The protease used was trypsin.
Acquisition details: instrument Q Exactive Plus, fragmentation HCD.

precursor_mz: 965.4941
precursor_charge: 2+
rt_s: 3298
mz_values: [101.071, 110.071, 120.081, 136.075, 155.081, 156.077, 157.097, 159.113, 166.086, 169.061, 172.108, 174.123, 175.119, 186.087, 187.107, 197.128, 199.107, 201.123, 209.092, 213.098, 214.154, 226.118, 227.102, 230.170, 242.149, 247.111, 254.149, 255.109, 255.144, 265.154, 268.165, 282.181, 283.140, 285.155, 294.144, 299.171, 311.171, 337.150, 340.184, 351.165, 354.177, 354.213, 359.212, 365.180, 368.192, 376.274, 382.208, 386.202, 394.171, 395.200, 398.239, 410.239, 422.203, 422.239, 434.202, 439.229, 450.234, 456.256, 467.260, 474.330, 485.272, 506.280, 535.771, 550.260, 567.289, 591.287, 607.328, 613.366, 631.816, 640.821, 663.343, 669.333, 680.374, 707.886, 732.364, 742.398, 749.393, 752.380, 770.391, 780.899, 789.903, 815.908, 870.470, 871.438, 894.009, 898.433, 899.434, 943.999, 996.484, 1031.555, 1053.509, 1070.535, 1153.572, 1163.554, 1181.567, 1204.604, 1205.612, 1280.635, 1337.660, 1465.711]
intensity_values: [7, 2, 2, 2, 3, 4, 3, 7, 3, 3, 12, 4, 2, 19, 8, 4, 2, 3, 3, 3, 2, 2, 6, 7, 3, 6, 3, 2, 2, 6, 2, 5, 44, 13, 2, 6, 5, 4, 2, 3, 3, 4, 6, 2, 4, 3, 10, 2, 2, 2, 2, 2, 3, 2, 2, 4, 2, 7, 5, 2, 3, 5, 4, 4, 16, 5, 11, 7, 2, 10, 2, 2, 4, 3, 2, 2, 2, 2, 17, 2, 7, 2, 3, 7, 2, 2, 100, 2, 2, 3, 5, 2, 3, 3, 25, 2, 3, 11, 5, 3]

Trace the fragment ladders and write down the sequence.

Precursor (2+) at m/z 965.4941: neutral mass 1928.974 Da.

y series from the C-terminal end, starting value H2O + H+ (19.018):
y1 166.086: +147.068 = F
y2 265.154: +99.068 = V
y ion 1031.555: +766.401 = a stretch that the mass alone does not identify
What remains between the final y ion and the whole peptide (MH+)? 898.43 = a stretch that the mass alone does not identify

b-ion series, N-terminus onward, starting at 1.007 (a proton):
b1 359.212: +358.205 = E with the terminal +229.16
b2 506.280: +147.068 = F
b3 607.328: +101.048 = T
b4 770.391: +163.063 = Y
b5 899.434: +129.043 = E
b6 996.484: +97.050 = P
b7 1053.509: +57.025 = G
b8 1181.567: +128.058 = Q
b9 1280.635: +99.068 = V
b10 1337.660: +57.025 = G
b11 1465.711: +128.051 = Q

The complement of y 265.154 lies 200.12 from b 1465.711: possibly L/I + S, or T + V (order not shown)

Partial sequence: (+229.16)-EFTYEPGQVGQ(200.12 Da)VF.

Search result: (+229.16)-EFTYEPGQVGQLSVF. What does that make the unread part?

- LS: calculated 200.116, observed 200.12
The peptide's calculated mass is 1928.972 Da.

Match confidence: 0.99
Ion assignments: {"y1": 166.086, "y2": 265.154, "y10": 1031.555, "b1": 359.212, "b2": 506.280, "b3": 607.328, "b4": 770.391, "b5": 899.434, "b6": 996.484, "b7": 1053.509, "b8": 1181.567, "b9": 1280.635, "b10": 1337.660, "b11": 1465.711, "b4-H2O": 752.380, "b8-H2O": 1163.554, "a4": 742.398, "a5": 871.438, "a8": 1153.572, "PGQ internal": 283.140, "GQV internal": 285.155, "GQL internal": 299.171, "PGQV internal": 382.208, "GQLS internal": 386.202, "VGQL internal": 398.239, "PGQVG internal": 439.229, "PGQVGQ internal": 567.289, "immonium Q": 101.071, "immonium F": 120.081, "immonium Y": 136.075, "whole tag": 230.170}